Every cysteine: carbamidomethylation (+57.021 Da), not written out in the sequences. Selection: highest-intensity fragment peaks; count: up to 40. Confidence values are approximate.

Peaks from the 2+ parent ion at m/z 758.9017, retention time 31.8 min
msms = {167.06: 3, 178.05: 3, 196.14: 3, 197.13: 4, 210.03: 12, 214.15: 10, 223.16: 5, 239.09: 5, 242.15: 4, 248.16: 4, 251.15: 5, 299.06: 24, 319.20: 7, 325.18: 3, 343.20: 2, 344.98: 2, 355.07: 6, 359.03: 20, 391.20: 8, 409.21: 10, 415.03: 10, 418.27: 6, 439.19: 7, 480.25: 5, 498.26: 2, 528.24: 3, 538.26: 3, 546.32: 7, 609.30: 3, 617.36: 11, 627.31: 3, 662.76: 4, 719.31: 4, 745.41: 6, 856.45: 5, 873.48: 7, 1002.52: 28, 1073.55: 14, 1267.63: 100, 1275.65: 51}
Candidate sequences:
#1 QLTTAEQQAQVATK, 0.99
Formula: C63H109N19O24 | Monoisotopic mass: 1515.7893 Da | Explained intensity: 41% | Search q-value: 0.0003 | Protein: Uncharacterized protein (CHLRE_07g341100v5, A0A2K3DKP4) | Species: Chlamydomonas reinhardtii | Observed mass: 1515.789 Da | Stretches of unproven order: Q1-L2, T13-K14
Annotated peaks:
* 214.15 = a2
* 242.15 = b2
* 248.16 = y2
* 319.20 = y3
* 325.18 = b3-H2O
* 343.20 = b3
* 418.27 = y4
* 498.26 = b5-NH3
* 546.32 = y5
* 617.36 = y6
* 627.31 = b6-NH3
* 745.41 = y7
* 856.45 = y8-NH3
* 873.48 = y8
* 1002.52 = y9
* 1073.55 = y10
* 1275.65 = y12

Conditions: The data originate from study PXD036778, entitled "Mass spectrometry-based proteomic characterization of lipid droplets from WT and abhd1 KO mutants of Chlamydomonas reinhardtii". Sample species: Chlamydomonas reinhardtii. Lipid droplets were isolated from nitrogen-starved Chlamydomonas reinhardtii wild type and two abhd1 insertional knockout mutants. Label-free proteomics compares the LD protein composition between the mutants and wild type, with three replicates each. Experimental condition: material: isolated lipid droplets; treatment: nitrogen starvation; genotype: abhd1-1 knockout. For digestion, trypsin was used. Acquisition instrument: Q Exactive HF.